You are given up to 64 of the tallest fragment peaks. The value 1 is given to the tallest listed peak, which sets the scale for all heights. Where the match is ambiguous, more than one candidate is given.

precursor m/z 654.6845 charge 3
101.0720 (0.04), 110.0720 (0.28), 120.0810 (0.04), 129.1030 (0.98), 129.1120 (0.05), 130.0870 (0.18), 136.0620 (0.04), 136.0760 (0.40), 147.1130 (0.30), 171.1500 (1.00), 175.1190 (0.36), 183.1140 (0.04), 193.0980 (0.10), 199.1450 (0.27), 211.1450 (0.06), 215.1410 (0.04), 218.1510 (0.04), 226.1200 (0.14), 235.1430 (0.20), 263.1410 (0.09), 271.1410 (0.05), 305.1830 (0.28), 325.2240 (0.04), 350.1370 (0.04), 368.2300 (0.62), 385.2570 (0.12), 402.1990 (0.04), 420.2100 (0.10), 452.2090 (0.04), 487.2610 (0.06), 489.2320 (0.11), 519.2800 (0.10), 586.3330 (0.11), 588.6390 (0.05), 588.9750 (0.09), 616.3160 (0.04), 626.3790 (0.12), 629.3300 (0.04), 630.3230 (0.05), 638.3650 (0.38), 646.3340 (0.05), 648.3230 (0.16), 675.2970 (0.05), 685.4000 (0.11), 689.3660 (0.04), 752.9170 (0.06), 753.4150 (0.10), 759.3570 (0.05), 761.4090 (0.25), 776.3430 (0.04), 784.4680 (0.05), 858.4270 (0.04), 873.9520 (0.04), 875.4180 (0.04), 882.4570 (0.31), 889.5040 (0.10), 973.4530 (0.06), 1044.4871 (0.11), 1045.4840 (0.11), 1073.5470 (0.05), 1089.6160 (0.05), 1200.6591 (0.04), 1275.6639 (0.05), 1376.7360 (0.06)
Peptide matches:
- VVSGDKTGETVKLEVDSAK	high, 99%
Calculated mass: 1961.0317 Da
Explained intensity: 51%
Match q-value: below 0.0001
From protein: Dihydrolipoyl dehydrogenase (NCU02407, Q7S477)
Protein positions: 275-293
Precursor neutral mass: 1961.032 Da
Matched peaks:
ion	m/z
y1	147.1130
y2	218.1510
y3	305.1830
y4	420.2100
y5	519.2800
y6	648.3230
y7	761.4090
y8	889.5040
y10	1089.6160
y13	1376.7360
y14^2	752.9170
y17^2	882.4570
y17^3	588.6390
b2	199.1450
b11	1073.5470
y1-H2O	129.1030
y1-NH3	130.0870
y4-H2O	402.1990
y11-H2O	1200.6591
y17-NH3^2	873.9520
a2	171.1500
y17^3 isotope	588.9750
y14^2 isotope	753.4150

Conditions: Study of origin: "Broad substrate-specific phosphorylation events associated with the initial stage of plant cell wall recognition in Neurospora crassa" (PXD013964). Organism: Neurospora crassa. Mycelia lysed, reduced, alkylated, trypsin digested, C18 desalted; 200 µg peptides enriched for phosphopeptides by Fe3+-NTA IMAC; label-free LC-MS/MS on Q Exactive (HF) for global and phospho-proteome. Experimental condition: strain: FGSC 2489; genotype: wild type; medium: Vogel's salts, pre-grown on 2% sucrose; treatment: cellobiose; dose: 0.5%; time: 2 minute. Protease: trypsin.